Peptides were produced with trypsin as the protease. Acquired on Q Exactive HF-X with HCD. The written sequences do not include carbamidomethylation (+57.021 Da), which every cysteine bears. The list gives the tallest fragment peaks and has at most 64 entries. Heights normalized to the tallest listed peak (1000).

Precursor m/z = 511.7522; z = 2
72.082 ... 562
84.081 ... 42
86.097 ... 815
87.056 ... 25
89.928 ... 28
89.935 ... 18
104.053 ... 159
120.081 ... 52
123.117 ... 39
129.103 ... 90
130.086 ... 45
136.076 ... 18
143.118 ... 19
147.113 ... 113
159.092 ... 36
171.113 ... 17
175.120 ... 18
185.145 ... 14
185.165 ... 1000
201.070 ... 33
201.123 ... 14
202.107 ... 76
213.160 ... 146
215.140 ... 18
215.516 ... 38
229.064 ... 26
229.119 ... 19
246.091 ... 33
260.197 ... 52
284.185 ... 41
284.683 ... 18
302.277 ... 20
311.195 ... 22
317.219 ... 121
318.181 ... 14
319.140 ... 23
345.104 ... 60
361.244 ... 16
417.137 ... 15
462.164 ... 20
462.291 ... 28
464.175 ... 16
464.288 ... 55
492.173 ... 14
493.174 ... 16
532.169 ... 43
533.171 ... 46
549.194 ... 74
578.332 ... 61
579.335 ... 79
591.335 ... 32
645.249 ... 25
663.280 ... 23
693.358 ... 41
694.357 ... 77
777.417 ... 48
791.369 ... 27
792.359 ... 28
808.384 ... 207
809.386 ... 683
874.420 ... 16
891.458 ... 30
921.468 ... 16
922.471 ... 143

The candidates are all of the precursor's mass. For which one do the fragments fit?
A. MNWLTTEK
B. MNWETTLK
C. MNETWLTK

Answer: B (MNWETTLK).

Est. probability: 0.99
Annotated peaks: 86.097 -> Imm-L/I, 104.053 -> Imm-M, 147.113 -> y1, 129.103 -> y1-18, 260.197 -> y2, 777.417 -> y6, 130.086 -> y1-17, 84.081 -> Imm-K-17, 159.092 -> Imm-W, 246.091 -> b2, 591.335 -> y5, 891.458 -> y7, 462.291 -> y4, 229.064 -> b2-17, 87.056 -> Imm-N, 361.244 -> y3
Apparently also in the isolation window: VINDNFGIK [z=2] - 213.160 -> b2, 317.219 -> y3, 464.288 -> y4, 578.332 -> y5, 693.358 -> y6